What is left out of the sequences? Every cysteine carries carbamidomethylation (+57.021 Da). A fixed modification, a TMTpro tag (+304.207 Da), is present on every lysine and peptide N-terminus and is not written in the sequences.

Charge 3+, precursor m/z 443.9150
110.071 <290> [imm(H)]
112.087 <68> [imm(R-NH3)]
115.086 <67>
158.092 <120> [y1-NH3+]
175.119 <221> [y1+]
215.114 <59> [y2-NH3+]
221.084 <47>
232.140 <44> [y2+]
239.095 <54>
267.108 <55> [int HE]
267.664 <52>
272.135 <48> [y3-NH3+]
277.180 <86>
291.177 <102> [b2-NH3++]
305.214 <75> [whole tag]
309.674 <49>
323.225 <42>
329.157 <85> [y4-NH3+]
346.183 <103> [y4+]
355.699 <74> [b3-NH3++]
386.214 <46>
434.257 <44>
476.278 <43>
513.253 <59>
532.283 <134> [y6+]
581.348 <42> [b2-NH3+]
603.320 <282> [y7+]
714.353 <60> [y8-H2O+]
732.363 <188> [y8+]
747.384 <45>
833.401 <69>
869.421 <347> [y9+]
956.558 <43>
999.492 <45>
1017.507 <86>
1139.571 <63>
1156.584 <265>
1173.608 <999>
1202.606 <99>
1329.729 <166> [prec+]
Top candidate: RHEASVGGGR (confident)
Theoretical neutral mass: 1328.7234 Da; Precursor error: -0.2 ppm; Intensity explained: 53%; Cleavages seen: 7 of 9; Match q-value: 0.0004; Protein: Myeloid leukemia factor 2 (Mlf2, Q99KX1); Organism: Mus musculus; Measured neutral mass: 1328.723 Da; Order taken from the database: S5-V6

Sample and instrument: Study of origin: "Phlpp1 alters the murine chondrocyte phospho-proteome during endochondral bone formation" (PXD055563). The material is from Mus musculus. The sample: material: chondrocytes; extract: total protein (unenriched); fraction: 04. Digestion: trypsin. Instrument: Orbitrap Fusion Lumos.